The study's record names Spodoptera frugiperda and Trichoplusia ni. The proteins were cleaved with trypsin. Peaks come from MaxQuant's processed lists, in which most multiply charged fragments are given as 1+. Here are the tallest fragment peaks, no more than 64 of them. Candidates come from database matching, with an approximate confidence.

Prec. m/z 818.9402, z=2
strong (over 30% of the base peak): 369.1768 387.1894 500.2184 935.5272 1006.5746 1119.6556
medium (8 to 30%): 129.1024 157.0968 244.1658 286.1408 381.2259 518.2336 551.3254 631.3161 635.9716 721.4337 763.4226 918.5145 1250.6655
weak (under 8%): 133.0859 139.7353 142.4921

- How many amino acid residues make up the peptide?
  15 residues.

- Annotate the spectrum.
  y(2) = 244.1658, y(3) = 381.2259, y(5) = 551.3254, y(7) = 721.4337, y(9) = 935.5272, y(10) = 1006.5746, y(11) = 1119.6556, b(1) = 157.0968, b(2) = 286.1408, b(3) = 387.1894, b(4) = 518.2336, b(5) = 631.3161, y(9)-NH3 = 918.5145, b(3)-H2O = 369.1768, b(4)-H2O = 500.2184, a(1) = 129.1024

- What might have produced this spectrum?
  [Carbamyl]-IETMLADVAVAVHPK
Chance of being right: 90%
Other possibilities: none close